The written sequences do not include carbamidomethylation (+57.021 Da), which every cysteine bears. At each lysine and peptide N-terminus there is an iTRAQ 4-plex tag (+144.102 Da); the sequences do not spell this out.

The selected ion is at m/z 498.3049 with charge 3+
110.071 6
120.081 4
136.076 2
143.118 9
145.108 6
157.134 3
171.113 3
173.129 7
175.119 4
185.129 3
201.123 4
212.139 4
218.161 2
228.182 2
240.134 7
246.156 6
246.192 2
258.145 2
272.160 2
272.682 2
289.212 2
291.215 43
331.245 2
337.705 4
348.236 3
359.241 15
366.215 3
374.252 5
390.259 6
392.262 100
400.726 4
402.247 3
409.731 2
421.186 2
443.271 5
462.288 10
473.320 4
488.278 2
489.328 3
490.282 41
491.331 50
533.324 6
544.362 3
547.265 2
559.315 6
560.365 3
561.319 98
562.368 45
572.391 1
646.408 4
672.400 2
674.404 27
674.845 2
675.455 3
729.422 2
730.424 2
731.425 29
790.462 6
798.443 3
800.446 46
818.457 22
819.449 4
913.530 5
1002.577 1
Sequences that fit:
#1 TLMALGSLAVTK - secure, 99%
Modifications: only the fixed ones; Chemical formula: C61[13C]6H121N15[15N]2O18S; Calculated monoisotopic mass: 1491.8938 Da; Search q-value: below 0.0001; Protein's organism: Mus musculus
Peak identities:
LG-CO internal 143.12
whole tag 145.11
AL-CO internal 157.13
LG internal 171.11
SL-CO internal 173.13
AL internal 185.13
SL internal 201.12
a1 218.16
LGS-H2O internal 240.13
b1 246.16
LGS internal 258.15
SLA internal 272.16
y4-H2O²⁺ 272.68
y1 291.22
a2 331.25
b2 359.24
y2-H2O 374.25
y2 392.26
a3 462.29
y3-H2O 473.32
b3 490.28
y3 491.33
a4 533.32
y4-H2O 544.36
b4 561.32
y4 562.37
a5 646.41
b5 674.40
y5 675.46
b6 731.43
a7 790.46
b7-H2O 800.45
b7 818.46
b8-H2O 913.53
b9 1002.58

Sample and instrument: Species: Mus musculus. The sample: material: sperm; itraq mix: Cmtm4 knockout and wild type. Protein digestion was performed with trypsin. The peptides were measured on Q Exactive.